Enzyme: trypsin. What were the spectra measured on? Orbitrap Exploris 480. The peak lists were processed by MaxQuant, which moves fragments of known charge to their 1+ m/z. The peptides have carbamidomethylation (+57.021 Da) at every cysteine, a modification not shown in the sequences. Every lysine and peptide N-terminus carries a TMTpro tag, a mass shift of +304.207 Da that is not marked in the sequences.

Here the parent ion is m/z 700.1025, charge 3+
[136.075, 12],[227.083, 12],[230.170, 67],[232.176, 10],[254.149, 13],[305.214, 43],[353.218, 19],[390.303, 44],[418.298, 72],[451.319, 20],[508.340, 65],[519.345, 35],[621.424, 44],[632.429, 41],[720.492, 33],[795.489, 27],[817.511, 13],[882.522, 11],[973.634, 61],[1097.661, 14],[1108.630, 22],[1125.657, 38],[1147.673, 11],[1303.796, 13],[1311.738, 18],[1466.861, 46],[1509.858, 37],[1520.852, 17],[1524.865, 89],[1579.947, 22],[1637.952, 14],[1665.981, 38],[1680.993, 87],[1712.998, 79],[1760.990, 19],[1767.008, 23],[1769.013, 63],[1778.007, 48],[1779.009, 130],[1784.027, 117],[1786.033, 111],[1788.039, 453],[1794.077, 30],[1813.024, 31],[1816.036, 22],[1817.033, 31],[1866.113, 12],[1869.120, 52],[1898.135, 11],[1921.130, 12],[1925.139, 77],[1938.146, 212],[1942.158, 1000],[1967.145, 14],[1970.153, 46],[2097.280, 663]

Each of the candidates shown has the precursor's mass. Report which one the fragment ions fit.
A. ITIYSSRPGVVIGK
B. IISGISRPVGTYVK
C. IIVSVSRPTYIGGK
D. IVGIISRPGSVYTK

Choose A, ITIYSSRPGVVIGK. Totals of matched b and y ions: 15 for A, 3 for B, 4 for C and 3 for D.

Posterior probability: 0.99
Marked peaks: y13 = 1680.993 | b1 = 418.298 | y2 = 508.340 | y7 = 973.634 | y11 = 1466.861 | a1 = 390.303 | y3 = 621.424 | intact tag = 305.214 | b3 = 632.429 | b7 = 1125.657 | b2 = 519.345 | y4 = 720.492 | b4 = 795.489 | b7-NH3 = 1108.630 | y12 = 1579.947 | y1 = 451.319 | a7 = 1097.661 | y10 = 1303.796 | immonium Y = 136.075 | b5 = 882.522